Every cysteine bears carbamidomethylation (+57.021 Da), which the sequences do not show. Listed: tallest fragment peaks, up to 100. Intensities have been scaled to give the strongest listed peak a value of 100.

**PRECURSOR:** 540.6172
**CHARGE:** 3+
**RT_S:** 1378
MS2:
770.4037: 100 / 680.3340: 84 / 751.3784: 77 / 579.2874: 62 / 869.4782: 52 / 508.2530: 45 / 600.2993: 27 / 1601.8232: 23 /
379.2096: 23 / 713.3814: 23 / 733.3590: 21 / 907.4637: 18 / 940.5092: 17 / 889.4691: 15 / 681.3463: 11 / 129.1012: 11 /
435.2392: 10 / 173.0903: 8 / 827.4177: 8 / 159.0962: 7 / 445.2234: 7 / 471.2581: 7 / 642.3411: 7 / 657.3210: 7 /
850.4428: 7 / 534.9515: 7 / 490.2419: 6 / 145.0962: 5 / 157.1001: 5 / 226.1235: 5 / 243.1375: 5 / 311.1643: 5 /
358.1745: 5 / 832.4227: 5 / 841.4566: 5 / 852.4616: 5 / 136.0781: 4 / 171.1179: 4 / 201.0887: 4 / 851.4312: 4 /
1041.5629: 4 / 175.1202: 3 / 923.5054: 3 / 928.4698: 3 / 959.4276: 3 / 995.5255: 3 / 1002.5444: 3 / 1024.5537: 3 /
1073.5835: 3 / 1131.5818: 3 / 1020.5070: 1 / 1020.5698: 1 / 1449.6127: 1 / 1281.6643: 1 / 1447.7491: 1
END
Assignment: KNDIEIGVATAEGFR
Est. probability: 99%
Molecular formula: C70H114N20O24
Monoisotopic mass: 1618.8315 Da
Precursor error: -1.1 ppm
Explained intensity: 83%
Bond coverage: 11 of 14
Precursor neutral mass: 1618.830 Da
Order not fixed by the main ion series: K1-D3, G13-F14
Fragment annotation: [(175.1202, "y_1"), (379.2096, "y_3"), (508.2530, "y_4"), (579.2874, "y_5"), (680.3340, "y_6"), (751.3784, "y_7"), (850.4428, "y_8"), (907.4637, "y_9"), (358.1745, "b_3"), (471.2581, "b_4"), (600.2993, "b_5"), (713.3814, "b_6"), (770.4037, "b_7"), (869.4782, "b_8"), (435.2392, "b_8 2+"), (940.5092, "b_9"), (1041.5629, "b_10"), (490.2419, "y_4-H2O"), (733.3590, "y_7-H2O"), (832.4227, "y_8-H2O"), (889.4691, "y_9-H2O"), (445.2234, "y_9-H2O 2+"), (1002.5444, "y_10-H2O"), (1131.5818, "y_11-H2O"), (852.4616, "b_8-NH3"), (534.9515, "precursor-NH3 3+"), (145.0962, "int. AT-CO"), (173.0903, "int. AT"), (201.0887, "int. AE")]

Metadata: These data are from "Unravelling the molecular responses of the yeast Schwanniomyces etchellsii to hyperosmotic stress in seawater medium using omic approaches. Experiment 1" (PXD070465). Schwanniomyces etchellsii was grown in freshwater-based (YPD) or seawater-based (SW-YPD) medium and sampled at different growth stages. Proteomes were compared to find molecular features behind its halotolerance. Recorded for this sample: organism: Schwanniomyces etchellsii; strain: CECT 11406; material: yeast cells. Enzymatic digestion was performed using trypsin. Measurements were performed with TripleTOF 6600+ as the instrument.